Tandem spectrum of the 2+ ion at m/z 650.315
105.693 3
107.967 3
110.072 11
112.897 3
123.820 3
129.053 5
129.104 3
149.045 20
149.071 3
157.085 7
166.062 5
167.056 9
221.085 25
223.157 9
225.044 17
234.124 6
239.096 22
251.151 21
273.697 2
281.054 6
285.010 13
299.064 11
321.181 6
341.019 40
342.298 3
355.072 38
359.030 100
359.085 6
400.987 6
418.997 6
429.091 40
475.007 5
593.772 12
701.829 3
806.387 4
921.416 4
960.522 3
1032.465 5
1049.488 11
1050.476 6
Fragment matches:
110.072 H immonium
129.104 y1-H2O
223.157 a2
251.151 b2
321.181 y3
593.772 y10 2+
806.387 y7
921.416 y8
1032.465 y9-NH3
1049.488 y9
Likeliest peptide: LHQDNEIESSK
Certainty: firm
Could also be: none
Mods: none; Formula: C53H86N16O22; Calculated monoisotopic mass: 1298.6103 Da; Backbone bonds with an ion: 5 of 10; From protein: Succinate dehydrogenase assembly factor 3, mitochondrial (SDH7, Q04401); Organism: Saccharomyces cerevisiae; Residues the ladder does not order: N5-E8, S9-K11

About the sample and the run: Derived from Saccharomyces cerevisiae. The sample: material: mitochondria; genotype: wild type; method: Orbitrap Exploris 480, DDA positive mode. Enzyme used for proteolysis: trypsin. Dissociation method: HCD.